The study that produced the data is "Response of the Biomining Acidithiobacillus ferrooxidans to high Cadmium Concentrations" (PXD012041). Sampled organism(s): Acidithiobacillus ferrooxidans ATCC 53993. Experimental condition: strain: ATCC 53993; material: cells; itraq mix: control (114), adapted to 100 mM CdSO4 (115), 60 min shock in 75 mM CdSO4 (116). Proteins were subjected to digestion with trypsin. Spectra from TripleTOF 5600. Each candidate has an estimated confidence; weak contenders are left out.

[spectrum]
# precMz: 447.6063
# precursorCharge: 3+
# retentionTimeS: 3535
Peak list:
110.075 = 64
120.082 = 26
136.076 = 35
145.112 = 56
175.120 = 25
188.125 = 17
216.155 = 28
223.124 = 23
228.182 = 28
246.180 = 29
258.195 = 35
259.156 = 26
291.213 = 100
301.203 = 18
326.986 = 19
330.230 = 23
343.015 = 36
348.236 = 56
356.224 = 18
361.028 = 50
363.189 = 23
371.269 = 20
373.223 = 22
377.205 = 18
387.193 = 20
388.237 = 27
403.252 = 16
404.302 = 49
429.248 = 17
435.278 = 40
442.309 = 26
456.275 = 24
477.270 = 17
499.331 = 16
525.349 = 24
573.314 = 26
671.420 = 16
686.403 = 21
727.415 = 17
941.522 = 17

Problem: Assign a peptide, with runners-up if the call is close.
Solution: [iTRAQ4plex]-LIATAGEHIK[iTRAQ4plex] (99%)

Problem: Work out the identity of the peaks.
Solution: 291.213 = y1 | 404.302 = y2 | 258.195 = b1 | 442.309 = b3 | 525.349 = b4-18 | 477.270 = y8-17^2 | 727.415 = y5 | 671.420 = b6

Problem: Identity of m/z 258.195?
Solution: The signal at m/z 258.195 is annotated b1: the first residue (L), charge 1+.

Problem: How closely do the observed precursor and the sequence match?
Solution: Theoretical m/z = 447.6095, thus error = -7.2 ppm.

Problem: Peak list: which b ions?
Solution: b1, b3 and b6.